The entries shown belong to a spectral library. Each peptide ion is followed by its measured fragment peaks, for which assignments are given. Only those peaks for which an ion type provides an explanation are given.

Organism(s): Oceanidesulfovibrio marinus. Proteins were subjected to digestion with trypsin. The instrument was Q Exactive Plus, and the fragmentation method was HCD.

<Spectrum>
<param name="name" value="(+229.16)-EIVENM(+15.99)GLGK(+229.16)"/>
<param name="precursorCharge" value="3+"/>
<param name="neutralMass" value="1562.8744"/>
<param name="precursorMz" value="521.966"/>
<m_z>230.1699 359.2123 376.2748 433.2964 546.3804 571.3642 603.4017 700.4069 814.4500 1018.5064</m_z>
<rel>36.8 4.9 19.1 100.0 12.8 22.5 27.3 16.0 16.2 4.7</rel>
<label>"cleaved tag" "b1" "y1" "y2" "y3" "b3" "y4" "b4" "b5" "b7"</label>
</Spectrum>
Chance of being right: 99%

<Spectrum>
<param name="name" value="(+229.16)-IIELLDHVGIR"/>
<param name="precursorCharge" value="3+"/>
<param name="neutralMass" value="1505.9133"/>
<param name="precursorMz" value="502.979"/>
<m_z>110.0714 175.1187 230.1697 291.1788 343.2534 345.2236 348.6921 444.2918 456.3371 496.9742 532.3199 581.3507 585.3800 696.3777 698.4635 926.5755</m_z>
<rel>95.4 39.6 39.2 57.4 30.7 80.4 17.8 68.9 30.4 20.2 19.6 53.1 100.0 56.5 74.7 42.3</rel>
<label>"Imm-H" "y1" "cleaved tag" "y5^2" "b1" "y3" "y6^2" "y4" "b2" "p-H2O^3" "b7^2" "y5" "b3" "y6" "b4" "b6"</label>
</Spectrum>
Chance of being right: 99%

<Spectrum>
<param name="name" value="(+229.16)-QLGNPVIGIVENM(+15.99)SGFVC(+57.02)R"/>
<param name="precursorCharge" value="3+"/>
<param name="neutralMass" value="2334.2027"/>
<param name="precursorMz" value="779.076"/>
<m_z>120.0809 175.1189 230.1702 335.1489 434.2178 638.3066 642.3770 725.3401 838.4986 951.5821 1008.6054 1051.4607 1115.4620</m_z>
<rel>15.3 10.8 17.7 21.0 12.5 10.2 100.0 14.7 32.9 12.8 28.6 11.4 10.3</rel>
<label>"Imm-F" "y1" "cleaved tag" "y2" "y3" "y5" "b4" "y6" "b6" "b7" "b8" "y9-CH4SO" "y9"</label>
</Spectrum>
Chance of being right: 99%